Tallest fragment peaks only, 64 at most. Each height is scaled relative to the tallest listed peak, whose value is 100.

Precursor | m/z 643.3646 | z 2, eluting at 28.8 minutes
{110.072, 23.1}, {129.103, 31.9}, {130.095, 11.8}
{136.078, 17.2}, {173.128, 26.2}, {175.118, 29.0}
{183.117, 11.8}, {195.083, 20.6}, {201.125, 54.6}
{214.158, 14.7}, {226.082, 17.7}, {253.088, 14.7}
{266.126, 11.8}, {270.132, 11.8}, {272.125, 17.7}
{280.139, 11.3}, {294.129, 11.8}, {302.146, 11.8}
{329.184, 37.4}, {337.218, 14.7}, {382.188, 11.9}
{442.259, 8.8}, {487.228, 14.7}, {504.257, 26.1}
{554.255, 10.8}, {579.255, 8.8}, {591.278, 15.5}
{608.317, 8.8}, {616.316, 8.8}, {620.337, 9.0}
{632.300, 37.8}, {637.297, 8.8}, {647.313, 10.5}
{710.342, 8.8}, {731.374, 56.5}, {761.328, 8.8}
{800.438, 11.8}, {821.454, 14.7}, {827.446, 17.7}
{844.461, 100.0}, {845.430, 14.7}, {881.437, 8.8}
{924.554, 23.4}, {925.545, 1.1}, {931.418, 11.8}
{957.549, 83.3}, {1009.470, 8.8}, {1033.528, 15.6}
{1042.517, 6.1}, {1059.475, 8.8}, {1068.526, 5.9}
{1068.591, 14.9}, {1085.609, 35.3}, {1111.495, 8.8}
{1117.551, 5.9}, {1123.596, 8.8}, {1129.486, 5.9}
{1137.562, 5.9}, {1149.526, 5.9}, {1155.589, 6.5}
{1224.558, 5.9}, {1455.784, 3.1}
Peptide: SLQILVQSQNR 0.99
Share of listed intensity explained: 50%; Bond coverage: 7 of 10; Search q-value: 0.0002; Order not fixed by the main ion series: S1-L2, S8-N10
Fragment ions: 173.128 a2, 175.118 y1, 201.125 b2, 329.184 b3, 442.259 b4, 487.228 y4-NH3, 504.257 y4, 632.300 y5, 731.374 y6, 827.446 y7-NH3, 844.461 y7, 957.549 y8, 1068.591 y9-NH3, 1085.609 y9

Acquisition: The sample analysed here came from Oryctolagus cuniculus cuniculus. Conditions of this sample: strain: paternal line R; material: spermatozoa. Protease: trypsin. The instrument was TripleTOF 5600.